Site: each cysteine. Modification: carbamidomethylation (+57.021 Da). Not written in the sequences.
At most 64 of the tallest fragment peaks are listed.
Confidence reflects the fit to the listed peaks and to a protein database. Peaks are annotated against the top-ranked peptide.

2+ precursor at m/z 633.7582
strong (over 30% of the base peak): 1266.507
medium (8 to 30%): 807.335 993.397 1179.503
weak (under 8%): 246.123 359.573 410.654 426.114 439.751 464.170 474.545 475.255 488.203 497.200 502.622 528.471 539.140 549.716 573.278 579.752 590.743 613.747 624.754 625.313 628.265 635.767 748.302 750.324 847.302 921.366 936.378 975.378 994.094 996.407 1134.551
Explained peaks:
475.26: y(4)
750.32: y(6) +CD
807.34: y(7) +G
936.38: y(8) +E
993.40: y(9) +G
497.20: y(9)++
1179.50: y(10) +W
975.38: y(9)-H2O
488.20: y(9)-H2O++
246.12: a(2)
624.75: p-H2O++
1266.51: p
First choice: SWGEGCDRDGK
Probability correct: 0.99
Next best: none in contention
Formula: C50H75N17O20S
Precursor mass error: -6.0 ppm
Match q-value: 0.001
Taxon: Bos taurus
Neutral mass: 1265.502 Da
Cleavage: one end was not made by the enzyme

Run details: enzyme=trypsin. These spectra were measured on timsTOF Pro.